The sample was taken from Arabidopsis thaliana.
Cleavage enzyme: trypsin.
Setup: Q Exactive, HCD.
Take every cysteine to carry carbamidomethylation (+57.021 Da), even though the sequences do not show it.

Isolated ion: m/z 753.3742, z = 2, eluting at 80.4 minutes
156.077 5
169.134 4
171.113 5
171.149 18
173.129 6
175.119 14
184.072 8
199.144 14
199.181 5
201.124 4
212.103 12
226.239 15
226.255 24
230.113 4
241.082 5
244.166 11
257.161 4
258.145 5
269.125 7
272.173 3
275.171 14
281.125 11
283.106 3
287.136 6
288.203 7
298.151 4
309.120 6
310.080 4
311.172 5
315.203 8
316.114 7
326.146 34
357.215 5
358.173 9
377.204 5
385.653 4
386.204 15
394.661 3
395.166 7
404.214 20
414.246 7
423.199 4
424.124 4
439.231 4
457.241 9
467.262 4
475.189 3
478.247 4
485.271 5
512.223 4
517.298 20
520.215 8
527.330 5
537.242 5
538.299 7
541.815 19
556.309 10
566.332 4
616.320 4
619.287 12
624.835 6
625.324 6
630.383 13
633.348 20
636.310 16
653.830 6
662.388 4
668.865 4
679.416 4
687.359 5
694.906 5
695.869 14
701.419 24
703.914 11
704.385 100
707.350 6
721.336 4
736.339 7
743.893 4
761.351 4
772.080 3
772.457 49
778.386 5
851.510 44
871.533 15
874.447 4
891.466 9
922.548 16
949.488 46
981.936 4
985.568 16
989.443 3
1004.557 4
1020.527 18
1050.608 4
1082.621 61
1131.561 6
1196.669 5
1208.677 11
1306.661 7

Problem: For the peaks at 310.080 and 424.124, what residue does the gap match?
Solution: The spacing of 114.044 matches asparagine (N), whose residue mass is 114.043.

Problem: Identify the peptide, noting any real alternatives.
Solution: AAS(ph)NPNVAALIEQK
How sure: almost certain, 99%

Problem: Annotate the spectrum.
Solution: int. VA at 171.113, b3-H3PO4 at 212.103, y2-H2O at 257.161, y2-NH3 at 258.145, y2 at 275.171, b3 at 310.080, int. PNV at 311.172, b4-H3PO4 at 326.146, y3-H2O at 386.204, y3 at 404.214, b5-H3PO4 at 423.199, b4 at 424.124, y4 at 517.298, b6-H3PO4 at 537.242, y10^2+ at 541.815, int. PNVAAL at 566.332, y5 at 630.383, y12-H3PO4^2+ at 633.348, b7-H3PO4 at 636.310, y13-H3PO4^2+ at 668.865, y6 at 701.419, p-H3PO4^2+ at 704.385, b8-H3PO4 at 707.350, y7 at 772.457, b9-H3PO4 at 778.386, y8 at 871.533, b10-H3PO4 at 891.466, y9 at 985.568, b10 at 989.443, b11-H3PO4 at 1004.557, y10 at 1082.621, y11 at 1196.669

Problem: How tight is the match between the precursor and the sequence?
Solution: Computed m/z 753.3716, giving +3.4 ppm error.

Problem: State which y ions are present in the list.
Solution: y2, y3, y4, y5, y6, y7, y8, y9, y10 and y11.

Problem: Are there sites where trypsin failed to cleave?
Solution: No, none.